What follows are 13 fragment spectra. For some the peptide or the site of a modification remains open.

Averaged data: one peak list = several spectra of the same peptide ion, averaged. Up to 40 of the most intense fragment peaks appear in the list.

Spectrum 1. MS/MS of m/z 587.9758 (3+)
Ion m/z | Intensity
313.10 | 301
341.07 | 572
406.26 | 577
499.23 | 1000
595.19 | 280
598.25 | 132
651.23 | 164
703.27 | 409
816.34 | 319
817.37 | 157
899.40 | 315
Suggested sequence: ESAAAPAAAAAAAAPAPAPSK
Confidence: toss-up, 60%
Fragment ions: 499.23 [y5], 598.25 [b7], 406.26 [b10^2], 341.07 [b4-H2O], 651.23 [b8-H2O]

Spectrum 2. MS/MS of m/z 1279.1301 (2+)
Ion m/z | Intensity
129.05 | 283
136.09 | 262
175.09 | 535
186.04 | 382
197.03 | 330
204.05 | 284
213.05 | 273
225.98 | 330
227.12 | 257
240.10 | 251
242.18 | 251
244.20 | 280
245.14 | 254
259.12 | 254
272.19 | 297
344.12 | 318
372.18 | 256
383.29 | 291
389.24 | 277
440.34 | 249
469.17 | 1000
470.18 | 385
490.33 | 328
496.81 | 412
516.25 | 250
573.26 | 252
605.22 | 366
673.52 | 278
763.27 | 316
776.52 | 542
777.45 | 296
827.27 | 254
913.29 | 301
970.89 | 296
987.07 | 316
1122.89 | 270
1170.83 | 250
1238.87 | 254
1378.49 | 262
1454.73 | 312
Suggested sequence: ANASQYGLAAGVFTNSLDTAN[+0.9840]TLTR
Confidence: likely, 70%
Other possibilities: ANASQYGLAAGVFTN[+0.9840]SLDTANTLTR - long shot, 15%
Fragment ions (first sequence): 175.09 [y1], 389.24 [y3], 490.33 [y4], 605.22 [y5], 1454.73 [y13], 186.04 [b2], 344.12 [b4], 259.12 [y2-NH3], 372.18 [y3-NH3], 240.10 [b3-NH3], 136.09 [immonium Y]

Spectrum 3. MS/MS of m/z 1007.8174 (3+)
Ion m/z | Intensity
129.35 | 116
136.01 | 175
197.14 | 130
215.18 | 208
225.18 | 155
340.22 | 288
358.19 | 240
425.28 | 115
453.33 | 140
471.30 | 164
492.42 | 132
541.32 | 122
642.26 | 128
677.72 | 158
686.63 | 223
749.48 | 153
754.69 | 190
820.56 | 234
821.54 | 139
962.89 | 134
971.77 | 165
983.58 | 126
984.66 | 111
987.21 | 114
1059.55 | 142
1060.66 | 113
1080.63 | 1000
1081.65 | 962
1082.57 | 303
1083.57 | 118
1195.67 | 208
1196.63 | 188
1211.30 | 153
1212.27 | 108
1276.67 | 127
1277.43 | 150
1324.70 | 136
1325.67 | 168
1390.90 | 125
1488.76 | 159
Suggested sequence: ELDILQTVHHNAYYEDPYAQEFGIR
Confidence: very likely, 90%
Modifications: none
Chemical formula: C137H197N35O43
Bond coverage: 11 of 24
Fragment ions: 492.42 [y4], 749.48 [y6], 820.56 [y7], 983.58 [y8], 1080.63 [y9], 1195.67 [y10], 1324.70 [y11], 987.21 [y16^2], 358.19 [b3], 471.30 [b4], 686.63 [b12^2], 971.77 [b16^2], 225.18 [b2-H2O], 340.22 [b3-H2O], 453.33 [b4-H2O], 215.18 [a2], 136.01 [immonium Y], 821.54 [y7+i], 1196.63 [y10+i]

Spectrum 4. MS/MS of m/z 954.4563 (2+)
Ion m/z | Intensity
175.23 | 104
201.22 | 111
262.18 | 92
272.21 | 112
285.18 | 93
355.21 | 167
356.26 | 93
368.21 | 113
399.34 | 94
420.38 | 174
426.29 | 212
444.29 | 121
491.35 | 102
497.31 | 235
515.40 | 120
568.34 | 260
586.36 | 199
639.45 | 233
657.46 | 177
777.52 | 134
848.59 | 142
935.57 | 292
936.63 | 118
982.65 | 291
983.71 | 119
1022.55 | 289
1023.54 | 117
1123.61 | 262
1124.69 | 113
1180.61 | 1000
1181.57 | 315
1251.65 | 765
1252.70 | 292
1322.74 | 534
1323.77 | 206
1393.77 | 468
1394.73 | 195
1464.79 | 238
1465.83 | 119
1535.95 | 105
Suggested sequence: EATAAAAAAGTSSASQAASASR
Confidence: near certain, 99%
Modifications: none
Chemical formula: C74H126N26O33
Bond coverage: 16 of 21
Fragment ions: 175.23 [y1], 262.18 [y2], 420.38 [y4], 491.35 [y5], 777.52 [y8], 848.59 [y9], 935.57 [y10], 1022.55 [y11], 1123.61 [y12], 1180.61 [y13], 1251.65 [y14], 1322.74 [y15], 1393.77 [y16], 1464.79 [y17], 1535.95 [y18], 201.22 [b2], 444.29 [b5], 515.40 [b6], 586.36 [b7], 657.46 [b8], 355.21 [b4-H2O], 426.29 [b5-H2O], 497.31 [b6-H2O], 568.34 [b7-H2O], 639.45 [b8-H2O], 936.63 [y10+i], 1023.54 [y11+i], 1124.69 [y12+i], 1181.57 [y13+i], 1252.70 [y14+i], 1323.77 [y15+i], 1394.73 [y16+i], 1465.83 [y17+i]

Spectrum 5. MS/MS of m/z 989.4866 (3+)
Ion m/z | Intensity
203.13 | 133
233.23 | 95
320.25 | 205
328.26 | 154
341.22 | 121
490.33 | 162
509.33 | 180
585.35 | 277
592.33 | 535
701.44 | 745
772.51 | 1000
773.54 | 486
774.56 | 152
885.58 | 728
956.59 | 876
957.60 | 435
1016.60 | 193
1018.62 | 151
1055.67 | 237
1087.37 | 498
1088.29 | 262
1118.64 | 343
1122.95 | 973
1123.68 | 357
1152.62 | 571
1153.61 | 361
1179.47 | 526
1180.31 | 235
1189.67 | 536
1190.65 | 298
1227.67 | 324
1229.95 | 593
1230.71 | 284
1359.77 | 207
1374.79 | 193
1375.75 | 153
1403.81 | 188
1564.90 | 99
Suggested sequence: DDFMTIATTRPETIFGDVAIAVNPEDK
Confidence: near certain, 99%
Modifications: none
Chemical formula: C130H204N32O45S
Bond coverage: 12 of 26
Fragment ions: 701.44 [y6], 772.51 [y7], 885.58 [y8], 956.59 [y9], 1055.67 [y10], 1227.67 [y12], 1374.79 [y13], 1087.37 [y20^2], 1122.95 [y21^2], 1179.47 [y22^2], 1229.95 [y23^2], 509.33 [b4], 1152.62 [b10], 585.35 [y5-NH3], 1359.77 [y25-H2O^2], 592.33 [b5-H2O], 203.13 [a2], 1564.90 [a14], 773.54 [y7+i], 957.60 [y9+i], 1153.61 [b10+i], 1375.75 [y13+i]

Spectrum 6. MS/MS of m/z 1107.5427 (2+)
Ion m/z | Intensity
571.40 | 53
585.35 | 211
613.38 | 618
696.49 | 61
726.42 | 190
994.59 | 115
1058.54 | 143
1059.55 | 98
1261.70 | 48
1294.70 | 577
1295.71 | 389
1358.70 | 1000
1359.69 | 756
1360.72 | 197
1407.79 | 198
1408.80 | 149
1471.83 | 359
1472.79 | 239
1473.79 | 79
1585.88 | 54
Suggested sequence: C[+57.0215]GLGELILPENEPGSSIM[+15.9949]PGK
Confidence: toss-up, 60%
Fragment ions: 1261.70 [y12], 1358.70 [y13], 1471.83 [y14], 726.42 [b7-NH3], 1359.69 [y13+i], 1472.79 [y14+i]

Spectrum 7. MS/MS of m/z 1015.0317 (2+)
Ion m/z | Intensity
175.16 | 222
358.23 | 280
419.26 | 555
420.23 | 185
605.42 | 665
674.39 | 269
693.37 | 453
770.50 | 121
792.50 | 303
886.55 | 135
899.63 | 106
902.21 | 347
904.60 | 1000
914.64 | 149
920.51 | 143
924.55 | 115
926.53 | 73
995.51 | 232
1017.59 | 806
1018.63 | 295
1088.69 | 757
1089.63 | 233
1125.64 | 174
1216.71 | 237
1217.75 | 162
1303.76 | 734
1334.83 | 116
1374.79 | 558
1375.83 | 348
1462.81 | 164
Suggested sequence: ALINDQASQAILVSGESGAGK
Confidence: very likely, 90%
Modifications: none
Chemical formula: C85H145N25O32
Bond coverage: 8 of 20
Fragment ions: 419.26 [y5], 605.42 [y7], 904.60 [y10], 1017.59 [y11], 1088.69 [y12], 1216.71 [y13], 1303.76 [y14], 1374.79 [y15], 1125.64 [b11], 674.39 [y8-H2O], 886.55 [y10-H2O], 924.55 [b9-NH3], 995.51 [b10-NH3], 420.23 [y5+i], 1018.63 [y11+i], 1089.63 [y12+i], 1217.75 [y13+i], 1375.83 [y15+i]

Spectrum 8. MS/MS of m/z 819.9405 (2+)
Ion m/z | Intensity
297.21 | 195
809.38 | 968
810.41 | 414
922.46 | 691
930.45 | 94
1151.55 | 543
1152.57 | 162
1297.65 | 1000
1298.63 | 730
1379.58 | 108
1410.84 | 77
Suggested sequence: DLIFLDIALDSTFR
Confidence: very likely, 90%
Modifications: none
Chemical formula: C76H119N17O23
Bond coverage: 4 of 13
Fragment ions: 809.38 [y7], 922.46 [y8], 1297.65 [y11], 1410.84 [y12], 810.41 [y7+i], 1298.63 [y11+i]

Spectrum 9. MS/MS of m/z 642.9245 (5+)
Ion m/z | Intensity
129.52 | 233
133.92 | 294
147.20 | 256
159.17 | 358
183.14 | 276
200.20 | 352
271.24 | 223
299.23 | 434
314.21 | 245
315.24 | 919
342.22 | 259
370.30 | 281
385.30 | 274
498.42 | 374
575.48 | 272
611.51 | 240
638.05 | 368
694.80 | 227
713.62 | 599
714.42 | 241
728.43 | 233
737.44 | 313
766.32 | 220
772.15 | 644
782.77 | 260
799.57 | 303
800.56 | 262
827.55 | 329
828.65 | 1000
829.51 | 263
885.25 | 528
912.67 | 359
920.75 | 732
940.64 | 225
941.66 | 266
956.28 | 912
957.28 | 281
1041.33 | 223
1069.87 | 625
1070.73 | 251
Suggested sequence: AQNALLSGC[+57.0215]SAGGLAAILHC[+57.0215]DRFHDLFPAK
Confidence: near certain, 99%
Modifications: carbamidomethylation on C9 and carbamidomethylation on C20
Chemical formula: C140H220N42O41S2
Bond coverage: 17 of 29
Fragment ions: 147.20 [y1], 315.24 [y3], 575.48 [y5], 827.55 [y7], 772.15 [y12^2], 828.65 [y13^2], 885.25 [y14^2], 920.75 [y15^2], 956.28 [y16^2], 638.05 [y16^3], 694.80 [y18^3], 1069.87 [y19^2], 766.32 [y21^3], 200.20 [b2], 314.21 [b3], 385.30 [b4], 498.42 [b5], 611.51 [b6], 183.14 [b2-NH3], 737.44 [y20^3 or b8-H2O], 1041.33 [y18^2 or b21^2]

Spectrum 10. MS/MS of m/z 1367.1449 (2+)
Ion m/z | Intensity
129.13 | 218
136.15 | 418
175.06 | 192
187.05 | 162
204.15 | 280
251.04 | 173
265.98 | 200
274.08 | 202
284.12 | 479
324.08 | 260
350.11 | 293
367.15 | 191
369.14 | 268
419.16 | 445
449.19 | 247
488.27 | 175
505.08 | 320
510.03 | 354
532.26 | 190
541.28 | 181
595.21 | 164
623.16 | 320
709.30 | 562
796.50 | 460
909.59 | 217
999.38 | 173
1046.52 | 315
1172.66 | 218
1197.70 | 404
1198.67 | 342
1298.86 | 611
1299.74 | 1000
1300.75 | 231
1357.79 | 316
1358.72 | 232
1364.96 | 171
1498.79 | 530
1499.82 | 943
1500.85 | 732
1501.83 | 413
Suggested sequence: DAYC[+57.0215]LLN[+0.9840]FGDSITTDHISPAGSIHK
Confidence: very likely, 90%
Modifications: carbamidomethylation on C4 and deamidation on N7
Chemical formula: C119H181N31O41S
Bond coverage: 11 of 24
Fragment ions: 284.12 [y2], 541.28 [y5], 709.30 [y7], 796.50 [y8], 909.59 [y9], 1046.52 [y10], 999.38 [y19^2], 187.05 [b2], 350.11 [b3], 510.03 [b4], 623.16 [b5], 129.13 [y1-H2O], 595.21 [a5], 1357.79 [parent-H2O^2], 136.15 [immonium Y]

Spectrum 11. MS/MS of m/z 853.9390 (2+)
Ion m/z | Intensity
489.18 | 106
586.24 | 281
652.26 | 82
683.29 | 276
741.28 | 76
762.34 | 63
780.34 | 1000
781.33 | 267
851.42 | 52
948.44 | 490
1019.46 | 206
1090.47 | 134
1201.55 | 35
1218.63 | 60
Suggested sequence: ASSATAQAAPAPPPPSTGK
Confidence: near certain, 99%
Modifications: none
Chemical formula: C73H119N21O26
Bond coverage: 7 of 18
Fragment ions: 586.24 [y6], 683.29 [y7], 780.34 [y8], 851.42 [y9], 948.44 [y10], 1019.46 [y11], 1090.47 [y12], 762.34 [y8-H2O], 741.28 [b9-H2O], 489.18 [b6 or y5], 781.33 [y8+i]

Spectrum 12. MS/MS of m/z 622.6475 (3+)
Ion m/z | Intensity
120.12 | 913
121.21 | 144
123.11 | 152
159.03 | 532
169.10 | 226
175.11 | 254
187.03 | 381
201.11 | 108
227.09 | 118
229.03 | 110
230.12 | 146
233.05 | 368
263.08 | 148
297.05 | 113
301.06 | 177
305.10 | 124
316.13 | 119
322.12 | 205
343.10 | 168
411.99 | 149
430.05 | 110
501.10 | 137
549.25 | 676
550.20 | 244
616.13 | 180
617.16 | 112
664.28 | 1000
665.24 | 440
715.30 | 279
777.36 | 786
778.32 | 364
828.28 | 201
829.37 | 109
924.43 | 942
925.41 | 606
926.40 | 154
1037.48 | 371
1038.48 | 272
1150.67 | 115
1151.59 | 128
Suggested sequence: DAEGQDVLLFIDN[+0.9840]IFR
Confidence: very likely, 95%
Modifications: deamidation on N13
Chemical formula: C84H128N20O28
Bond coverage: 12 of 15
Fragment ions: 175.11 [y1], 322.12 [y2], 550.20 [y4], 665.24 [y5], 778.32 [y6], 925.41 [y7], 1151.59 [y9], 187.03 [b2], 316.13 [b3], 501.10 [b5], 616.13 [b6], 715.30 [b7], 828.28 [b8], 305.10 [y2-NH3], 159.03 [a2], 120.12 [immonium F], 829.37 [b8+i], 926.40 [y7+i]

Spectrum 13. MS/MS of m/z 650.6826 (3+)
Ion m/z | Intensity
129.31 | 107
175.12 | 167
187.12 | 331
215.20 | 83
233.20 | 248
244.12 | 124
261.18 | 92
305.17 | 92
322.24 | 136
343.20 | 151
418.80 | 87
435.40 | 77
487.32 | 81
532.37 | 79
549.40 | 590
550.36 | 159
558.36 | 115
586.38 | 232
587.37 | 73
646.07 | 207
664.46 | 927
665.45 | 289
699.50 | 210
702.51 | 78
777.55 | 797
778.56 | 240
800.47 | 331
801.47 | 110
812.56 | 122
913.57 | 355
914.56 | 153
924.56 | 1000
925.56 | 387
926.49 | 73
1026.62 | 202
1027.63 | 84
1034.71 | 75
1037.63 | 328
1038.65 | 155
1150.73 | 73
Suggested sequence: DVN[+0.9840]KQDVLLFIDNIFR
Confidence: toss-up, 60%
Other possibilities: DVNKQ[+0.9840]DVLLFIDNIFR - toss-up, 40%
Fragment ions (first sequence): 175.12 [y1], 322.24 [y2], 435.40 [y3], 549.40 [y4], 664.46 [y5], 777.55 [y6], 924.56 [y7], 1037.63 [y8], 1150.73 [y9], 215.20 [b2], 586.38 [b5], 800.47 [b7], 913.57 [b8], 1026.62 [b9], 305.17 [y2-NH3], 532.37 [y4-NH3], 187.12 [a2], 558.36 [a5], 550.36 [y4+i], 665.45 [y5+i], 778.56 [y6+i], 801.47 [b7+i], 914.56 [b8+i], 925.56 [y7+i], 1027.63 [b9+i], 1038.65 [y8+i]

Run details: Sample from Zea mays. Fragmentation was done with HCD. Fragment masses are of low resolution, good to about 0.5 m/z.